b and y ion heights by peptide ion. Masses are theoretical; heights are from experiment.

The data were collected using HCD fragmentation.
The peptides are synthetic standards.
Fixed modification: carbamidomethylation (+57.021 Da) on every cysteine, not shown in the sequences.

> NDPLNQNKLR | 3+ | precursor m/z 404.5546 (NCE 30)
* mz = 175.119 | rel_int = 200 | assignment = y1
* mz = 230.077 | rel_int = 230 | assignment = b2
* mz = 265.674 | rel_int = 20 | assignment = y4^2
* mz = 288.203 | rel_int = 190 | assignment = y2
* mz = 329.703 | rel_int = 50 | assignment = y5^2
* mz = 386.725 | rel_int = 519 | assignment = y6^2
* mz = 416.298 | rel_int = 100 | assignment = y3
* mz = 443.267 | rel_int = 709 | assignment = y7^2
* mz = 491.793 | rel_int = 999 | assignment = y8^2
* mz = 530.341 | rel_int = 250 | assignment = y4
* mz = 549.307 | rel_int = 20 | assignment = y9^2
* mz = 658.399 | rel_int = 220 | assignment = y5
* mz = 772.442 | rel_int = 659 | assignment = y6
* mz = 885.526 | rel_int = 240 | assignment = y7

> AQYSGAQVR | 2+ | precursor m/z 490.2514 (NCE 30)
* mz = 175.119 | rel_int = 100 | assignment = y1
* mz = 200.103 | rel_int = 509 | assignment = b2
* mz = 274.187 | rel_int = 20 | assignment = y2
* mz = 309.172 | rel_int = 20 | assignment = y6^2
* mz = 363.166 | rel_int = 40 | assignment = b3
* mz = 402.246 | rel_int = 40 | assignment = y3
* mz = 473.283 | rel_int = 40 | assignment = y4
* mz = 530.305 | rel_int = 200 | assignment = y5
* mz = 617.337 | rel_int = 460 | assignment = y6
* mz = 780.400 | rel_int = 999 | assignment = y7

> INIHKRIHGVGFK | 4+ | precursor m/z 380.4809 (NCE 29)
* mz = 147.113 | rel_int = 190 | assignment = y1
* mz = 228.134 | rel_int = 80 | assignment = b2
* mz = 294.181 | rel_int = 30 | assignment = y2
* mz = 322.679 | rel_int = 20 | assignment = y6^2
* mz = 347.882 | rel_int = 10 | assignment = y9^3
* mz = 351.203 | rel_int = 110 | assignment = y3
* mz = 393.568 | rel_int = 360 | assignment = y10^3
* mz = 431.263 | rel_int = 280 | assignment = y11^3
* mz = 450.271 | rel_int = 80 | assignment = y4
* mz = 457.272 | rel_int = 60 | assignment = y8^2
* mz = 458.270 | rel_int = 70 | assignment = b12^3
* mz = 469.277 | rel_int = 999 | assignment = y12^3
* mz = 506.812 | rel_int = 20 | assignment = b8^2
* mz = 507.293 | rel_int = 80 | assignment = y5
* mz = 521.319 | rel_int = 240 | assignment = y9^2
* mz = 535.323 | rel_int = 40 | assignment = b9^2
* mz = 589.849 | rel_int = 480 | assignment = y10^2
* mz = 613.367 | rel_int = 40 | assignment = b11^2
* mz = 644.352 | rel_int = 20 | assignment = y6
* mz = 646.391 | rel_int = 20 | assignment = y11^2
* mz = 757.436 | rel_int = 10 | assignment = y7

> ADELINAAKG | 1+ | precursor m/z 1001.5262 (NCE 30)
* mz = 187.071 | rel_int = 170 | assignment = b2
* mz = 204.134 | rel_int = 180 | assignment = y2
* mz = 275.171 | rel_int = 100 | assignment = y3
* mz = 316.114 | rel_int = 789 | assignment = b3
* mz = 346.208 | rel_int = 210 | assignment = y4
* mz = 429.198 | rel_int = 999 | assignment = b4
* mz = 460.251 | rel_int = 500 | assignment = y5
* mz = 542.282 | rel_int = 210 | assignment = b5
* mz = 573.336 | rel_int = 160 | assignment = y6
* mz = 656.325 | rel_int = 90 | assignment = b6
* mz = 686.420 | rel_int = 120 | assignment = y7
* mz = 727.362 | rel_int = 390 | assignment = b7
* mz = 798.399 | rel_int = 150 | assignment = b8

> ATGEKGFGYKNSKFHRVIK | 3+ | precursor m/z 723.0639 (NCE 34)
* mz = 147.113 | rel_int = 566 | assignment = y1
* mz = 173.092 | rel_int = 466 | assignment = b2
* mz = 260.197 | rel_int = 166 | assignment = y2
* mz = 359.156 | rel_int = 166 | assignment = b4
* mz = 359.265 | rel_int = 133 | assignment = y3
* mz = 507.814 | rel_int = 166 | assignment = y8^2
* mz = 515.366 | rel_int = 266 | assignment = y4
* mz = 564.835 | rel_int = 200 | assignment = y9^2
* mz = 652.425 | rel_int = 633 | assignment = y5
* mz = 691.341 | rel_int = 133 | assignment = b7
* mz = 738.925 | rel_int = 333 | assignment = y12^2
* mz = 799.494 | rel_int = 999 | assignment = y6
* mz = 812.460 | rel_int = 133 | assignment = y13^2
* mz = 840.970 | rel_int = 699 | assignment = y14^2
* mz = 905.018 | rel_int = 300 | assignment = y15^2
* mz = 911.426 | rel_int = 166 | assignment = b9
* mz = 927.589 | rel_int = 233 | assignment = y7
* mz = 998.050 | rel_int = 200 | assignment = y17^2
* mz = 1014.621 | rel_int = 333 | assignment = y8
* mz = 1128.664 | rel_int = 400 | assignment = y9

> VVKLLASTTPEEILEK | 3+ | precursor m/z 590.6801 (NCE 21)
* mz = 147.113 | rel_int = 10 | assignment = y1
* mz = 199.144 | rel_int = 50 | assignment = b2
* mz = 276.155 | rel_int = 10 | assignment = y2
* mz = 356.242 | rel_int = 10 | assignment = b7^2
* mz = 406.766 | rel_int = 30 | assignment = b8^2
* mz = 429.234 | rel_int = 839 | assignment = y7^2
* mz = 457.289 | rel_int = 70 | assignment = b9^2
* mz = 479.758 | rel_int = 130 | assignment = y8^2
* mz = 502.324 | rel_int = 10 | assignment = y4
* mz = 553.407 | rel_int = 30 | assignment = b5
* mz = 570.337 | rel_int = 120 | assignment = b11^2
* mz = 624.444 | rel_int = 40 | assignment = b6
* mz = 631.366 | rel_int = 20 | assignment = y5
* mz = 711.476 | rel_int = 40 | assignment = b7
* mz = 760.409 | rel_int = 40 | assignment = y6
* mz = 786.448 | rel_int = 50 | assignment = y14^2
* mz = 812.524 | rel_int = 90 | assignment = b8
* mz = 857.461 | rel_int = 999 | assignment = y7
* mz = 913.572 | rel_int = 150 | assignment = b9
* mz = 958.509 | rel_int = 60 | assignment = y8

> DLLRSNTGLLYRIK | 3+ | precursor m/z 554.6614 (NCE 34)
* mz = 147.113 | rel_int = 100 | assignment = y1
* mz = 229.118 | rel_int = 240 | assignment = b2
* mz = 260.197 | rel_int = 40 | assignment = y2
* mz = 290.184 | rel_int = 80 | assignment = y4^2
* mz = 342.202 | rel_int = 10 | assignment = b3
* mz = 346.726 | rel_int = 400 | assignment = y5^2
* mz = 350.193 | rel_int = 30 | assignment = b6^2
* mz = 400.717 | rel_int = 120 | assignment = b7^2
* mz = 403.268 | rel_int = 110 | assignment = y6^2
* mz = 416.298 | rel_int = 140 | assignment = y3
* mz = 429.227 | rel_int = 110 | assignment = b8^2
* mz = 431.779 | rel_int = 80 | assignment = y7^2
* mz = 482.303 | rel_int = 40 | assignment = y8^2
* mz = 485.769 | rel_int = 20 | assignment = b9^2
* mz = 498.303 | rel_int = 40 | assignment = b4
* mz = 579.361 | rel_int = 979 | assignment = y4
* mz = 585.336 | rel_int = 40 | assignment = b5
* mz = 660.891 | rel_int = 110 | assignment = y11^2
* mz = 692.445 | rel_int = 999 | assignment = y5
* mz = 699.378 | rel_int = 220 | assignment = b6
* mz = 701.894 | rel_int = 120 | assignment = b12^2
* mz = 717.433 | rel_int = 500 | assignment = y12^2
* mz = 758.436 | rel_int = 30 | assignment = b13^2
* mz = 773.975 | rel_int = 10 | assignment = y13^2
* mz = 800.426 | rel_int = 50 | assignment = b7
* mz = 805.529 | rel_int = 190 | assignment = y6
* mz = 857.448 | rel_int = 549 | assignment = b8
* mz = 862.551 | rel_int = 190 | assignment = y7
* mz = 963.599 | rel_int = 20 | assignment = y8
* mz = 970.532 | rel_int = 250 | assignment = b9
* mz = 1083.616 | rel_int = 20 | assignment = b10

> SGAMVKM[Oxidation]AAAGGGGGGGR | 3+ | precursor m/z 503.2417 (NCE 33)
* mz = 145.061 | rel_int = 170 | assignment = b2
* mz = 173.595 | rel_int = 10 | assignment = y4^2
* mz = 175.119 | rel_int = 40 | assignment = y1
* mz = 202.106 | rel_int = 40 | assignment = y5^2
* mz = 216.098 | rel_int = 230 | assignment = b3
* mz = 230.617 | rel_int = 100 | assignment = y6^2
* mz = 259.128 | rel_int = 50 | assignment = y7^2
* mz = 287.638 | rel_int = 60 | assignment = y8^2
* mz = 289.162 | rel_int = 70 | assignment = y3
* mz = 323.157 | rel_int = 20 | assignment = y9^2
* mz = 346.183 | rel_int = 190 | assignment = y4
* mz = 347.138 | rel_int = 120 | assignment = b4
* mz = 361.172 | rel_int = 110 | assignment = b7^2
* mz = 396.691 | rel_int = 80 | assignment = b8^2
* mz = 403.205 | rel_int = 270 | assignment = y5
* mz = 432.209 | rel_int = 40 | assignment = b9^2
* mz = 446.207 | rel_int = 150 | assignment = b5
* mz = 460.226 | rel_int = 340 | assignment = y6
* mz = 517.248 | rel_int = 440 | assignment = y7
* mz = 531.759 | rel_int = 80 | assignment = y13^2
* mz = 574.269 | rel_int = 999 | assignment = y8
* mz = 581.293 | rel_int = 50 | assignment = y14^2
* mz = 645.306 | rel_int = 679 | assignment = y9
* mz = 646.814 | rel_int = 30 | assignment = y15^2
* mz = 716.343 | rel_int = 100 | assignment = y10
* mz = 721.337 | rel_int = 80 | assignment = b7
* mz = 787.381 | rel_int = 90 | assignment = y11
* mz = 792.374 | rel_int = 200 | assignment = b8
* mz = 863.411 | rel_int = 130 | assignment = b9
* mz = 934.416 | rel_int = 50 | assignment = y12

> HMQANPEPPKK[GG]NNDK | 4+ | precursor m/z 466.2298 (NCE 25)
* mz = 147.113 | rel_int = 10 | assignment = y1
* mz = 234.605 | rel_int = 10 | assignment = b4^2
* mz = 269.107 | rel_int = 110 | assignment = b2
* mz = 291.626 | rel_int = 50 | assignment = b5^2
* mz = 340.153 | rel_int = 30 | assignment = b6^2
* mz = 352.193 | rel_int = 10 | assignment = y8^3
* mz = 397.165 | rel_int = 110 | assignment = b3
* mz = 427.558 | rel_int = 230 | assignment = y10^3
* mz = 468.202 | rel_int = 140 | assignment = b4
* mz = 479.259 | rel_int = 60 | assignment = y7^2
* mz = 527.786 | rel_int = 999 | assignment = y8^2
* mz = 582.245 | rel_int = 350 | assignment = b5
* mz = 592.307 | rel_int = 20 | assignment = y9^2
* mz = 640.833 | rel_int = 290 | assignment = y10^2
* mz = 697.855 | rel_int = 10 | assignment = y11^2
* mz = 957.511 | rel_int = 20 | assignment = y7
* mz = 1054.564 | rel_int = 30 | assignment = y8

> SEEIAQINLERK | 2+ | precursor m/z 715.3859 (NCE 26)
* mz = 147.113 | rel_int = 40 | assignment = y1
* mz = 217.082 | rel_int = 450 | assignment = b2
* mz = 303.214 | rel_int = 230 | assignment = y2
* mz = 346.124 | rel_int = 919 | assignment = b3
* mz = 432.257 | rel_int = 90 | assignment = y3
* mz = 450.767 | rel_int = 10 | assignment = y7^2
* mz = 459.209 | rel_int = 290 | assignment = b4
* mz = 486.285 | rel_int = 140 | assignment = y8^2
* mz = 530.246 | rel_int = 180 | assignment = b5
* mz = 542.827 | rel_int = 290 | assignment = y9^2
* mz = 545.341 | rel_int = 120 | assignment = y4
* mz = 607.349 | rel_int = 470 | assignment = y10^2
* mz = 658.304 | rel_int = 140 | assignment = b6
* mz = 659.383 | rel_int = 470 | assignment = y5
* mz = 671.870 | rel_int = 70 | assignment = y11^2
* mz = 771.388 | rel_int = 100 | assignment = b7
* mz = 772.468 | rel_int = 460 | assignment = y6
* mz = 885.431 | rel_int = 20 | assignment = b8
* mz = 900.526 | rel_int = 529 | assignment = y7
* mz = 971.563 | rel_int = 999 | assignment = y8
* mz = 998.515 | rel_int = 20 | assignment = b9
* mz = 1084.647 | rel_int = 220 | assignment = y9
* mz = 1127.558 | rel_int = 40 | assignment = b10
* mz = 1213.690 | rel_int = 130 | assignment = y10
* mz = 1283.659 | rel_int = 30 | assignment = b11

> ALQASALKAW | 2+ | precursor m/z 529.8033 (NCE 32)
* mz = 185.128 | rel_int = 729 | assignment = b2
* mz = 205.097 | rel_int = 864 | assignment = y1
* mz = 276.134 | rel_int = 364 | assignment = y2
* mz = 294.679 | rel_int = 13 | assignment = y5^2
* mz = 313.187 | rel_int = 729 | assignment = b3
* mz = 338.195 | rel_int = 67 | assignment = y6^2
* mz = 384.224 | rel_int = 135 | assignment = b4
* mz = 404.229 | rel_int = 999 | assignment = y3
* mz = 437.743 | rel_int = 67 | assignment = y8^2
* mz = 494.285 | rel_int = 27 | assignment = y9^2
* mz = 517.313 | rel_int = 554 | assignment = y4
* mz = 588.350 | rel_int = 297 | assignment = y5
* mz = 655.377 | rel_int = 40 | assignment = b7
* mz = 675.382 | rel_int = 716 | assignment = y6
* mz = 746.420 | rel_int = 770 | assignment = y7
* mz = 783.472 | rel_int = 27 | assignment = b8
* mz = 854.509 | rel_int = 135 | assignment = b9
* mz = 874.478 | rel_int = 230 | assignment = y8